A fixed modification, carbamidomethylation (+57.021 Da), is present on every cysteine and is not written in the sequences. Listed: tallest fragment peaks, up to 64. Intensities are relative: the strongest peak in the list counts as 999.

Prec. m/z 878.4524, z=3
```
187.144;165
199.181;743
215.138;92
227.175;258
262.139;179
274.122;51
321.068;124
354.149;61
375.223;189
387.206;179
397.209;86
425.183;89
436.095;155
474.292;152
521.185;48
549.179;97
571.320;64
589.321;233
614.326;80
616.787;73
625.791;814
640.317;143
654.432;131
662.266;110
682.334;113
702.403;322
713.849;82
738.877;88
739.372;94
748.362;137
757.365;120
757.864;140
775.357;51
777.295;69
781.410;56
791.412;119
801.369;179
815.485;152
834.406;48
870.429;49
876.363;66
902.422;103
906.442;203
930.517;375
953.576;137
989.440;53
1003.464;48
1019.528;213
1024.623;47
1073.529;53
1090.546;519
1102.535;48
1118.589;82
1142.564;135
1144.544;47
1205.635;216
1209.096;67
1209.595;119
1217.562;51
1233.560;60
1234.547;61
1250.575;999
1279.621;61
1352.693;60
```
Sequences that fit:
1) (ac)-RQMVETELKLICCDILDVLDK - 70%
2) RQMVETELK(ac)LICCDILDVLDK - 30%
The site of the modification is ambiguous.
Ions assigned (best match):
199.181: int(LI-CO)
227.175: int(LI)
262.139: y_2
274.122: int(IC)
321.068: int(CC)
375.223: y_3
387.206: int(LIC)
436.095: int(CCD)
474.292: y_4
549.179: int(ICCD)
589.321: y_5
616.787: y_10-H2O 2+
625.791: y_10 2+
682.334: y_11 2+
702.403: y_6
738.877: y_12 2+
739.372: y_12 2+ isotope
815.485: y_7
930.517: y_8
1090.546: y_9
1209.595: y_20-NH3 2+
1250.575: y_10

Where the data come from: The biological material was derived from Homo sapiens. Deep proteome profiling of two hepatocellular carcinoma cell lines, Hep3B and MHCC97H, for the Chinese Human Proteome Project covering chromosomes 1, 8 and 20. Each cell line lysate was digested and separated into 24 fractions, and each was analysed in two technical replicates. These are HCD spectra.